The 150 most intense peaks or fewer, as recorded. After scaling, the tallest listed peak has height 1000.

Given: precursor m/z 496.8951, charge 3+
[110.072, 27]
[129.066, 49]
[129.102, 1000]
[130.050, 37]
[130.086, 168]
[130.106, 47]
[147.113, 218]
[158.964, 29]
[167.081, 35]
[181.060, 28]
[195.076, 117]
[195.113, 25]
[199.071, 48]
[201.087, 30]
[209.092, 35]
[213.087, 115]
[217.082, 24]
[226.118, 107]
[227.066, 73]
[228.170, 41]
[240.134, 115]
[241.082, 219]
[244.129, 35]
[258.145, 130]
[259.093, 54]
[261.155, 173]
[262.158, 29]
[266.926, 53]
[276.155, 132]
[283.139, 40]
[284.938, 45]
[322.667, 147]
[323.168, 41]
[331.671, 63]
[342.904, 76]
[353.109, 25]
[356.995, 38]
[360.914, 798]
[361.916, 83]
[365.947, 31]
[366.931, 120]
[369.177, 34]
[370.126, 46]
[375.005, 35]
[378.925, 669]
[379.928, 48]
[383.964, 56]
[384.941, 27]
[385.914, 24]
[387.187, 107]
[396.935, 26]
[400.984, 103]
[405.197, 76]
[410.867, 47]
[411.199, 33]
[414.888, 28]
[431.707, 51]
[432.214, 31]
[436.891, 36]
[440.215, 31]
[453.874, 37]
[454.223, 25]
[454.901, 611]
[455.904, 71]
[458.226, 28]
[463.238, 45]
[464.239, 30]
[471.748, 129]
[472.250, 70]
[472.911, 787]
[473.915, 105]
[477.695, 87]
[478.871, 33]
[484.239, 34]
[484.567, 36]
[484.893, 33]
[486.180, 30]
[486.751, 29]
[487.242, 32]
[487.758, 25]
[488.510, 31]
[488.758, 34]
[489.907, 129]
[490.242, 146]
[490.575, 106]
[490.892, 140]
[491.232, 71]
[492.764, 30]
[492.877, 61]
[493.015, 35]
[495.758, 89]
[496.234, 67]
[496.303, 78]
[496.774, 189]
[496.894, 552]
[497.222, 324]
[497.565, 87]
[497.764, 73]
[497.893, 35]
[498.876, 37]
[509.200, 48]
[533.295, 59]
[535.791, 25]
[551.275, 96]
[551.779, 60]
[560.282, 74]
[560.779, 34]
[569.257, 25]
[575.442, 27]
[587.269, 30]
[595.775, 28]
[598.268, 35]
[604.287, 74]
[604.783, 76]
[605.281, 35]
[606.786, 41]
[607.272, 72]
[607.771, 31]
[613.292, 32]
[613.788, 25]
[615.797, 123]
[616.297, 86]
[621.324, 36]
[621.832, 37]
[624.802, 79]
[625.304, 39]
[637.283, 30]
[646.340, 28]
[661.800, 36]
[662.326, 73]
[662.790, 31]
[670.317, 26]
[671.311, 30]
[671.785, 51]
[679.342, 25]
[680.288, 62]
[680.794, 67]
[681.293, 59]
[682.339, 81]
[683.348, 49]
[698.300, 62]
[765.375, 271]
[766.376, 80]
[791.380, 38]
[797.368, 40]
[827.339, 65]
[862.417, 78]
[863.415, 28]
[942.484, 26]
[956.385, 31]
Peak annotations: 147.113 (y1 +K) | 276.155 (y2 +E) | 405.197 (y3 +E) | 533.295 (y4 +K) | 662.326 (y5 +E) | 331.671 (y5^2) | 791.380 (y6 +E) | 862.417 (y7 +A) | 431.707 (y7^2) | 560.282 (y9^2 +EK) | 624.802 (y10^2 +E) | 241.082 (b2 +(-17.03)-QE) | 370.126 (b3 +E) | 698.300 (b6 +EKA) | 827.339 (b7 +E) | 956.385 (b8 +E) | 607.272 (b10^2 +KE) | 671.785 (b11^2 +E) | 129.102 (y1-18) | 130.086 (y1-17) | 258.145 (y2-18) | 387.187 (y3-18) | 322.667 (y5-18^2) | 486.751 (y8-18^2) | 487.242 (y8-17^2) | 551.275 (y9-18^2) | 615.797 (y10-18^2) | 680.288 (b6-18) | 598.268 (b10-18^2) | 662.790 (b11-18^2) | 213.087 (a2) | 490.892 (precursor-18^3) | 496.894 (precursor^3) | 458.226 (internal EEKA) | 130.106 (y1-18+i) | 323.168 (y5-18^2+i) | 551.779 (y9-18^2+i) | 560.779 (y9^2+i) | 607.771 (b10^2+i) | 616.297 (y10-18^2+i) | 625.304 (y10^2+i) | 863.415 (y7+i)
Top candidate: (-17.03)-QEEEKAEEKEEK
ID confidence: almost certain
Chemical formula: C61H97N15O28; Calculated monoisotopic mass: 1487.6627 Da; Precursor error: +0.5 ppm; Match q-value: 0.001; Neutral mass: 1487.663 Da; Order taken from the database: Q1-E2, E4-K5

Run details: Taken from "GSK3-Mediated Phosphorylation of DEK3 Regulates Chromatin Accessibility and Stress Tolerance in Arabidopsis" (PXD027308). The analysed material came from Arabidopsis thaliana. Sample conditions: material: seedling nuclei; time: 10 days old; genotype: DEK3-GFP wild type; treatment: GFP immunoprecipitation; extract: anti-GFP pull-down of cross-linked nuclear extract. The digest was prepared with trypsin. Instrument: Q Exactive (fragmentation by HCD).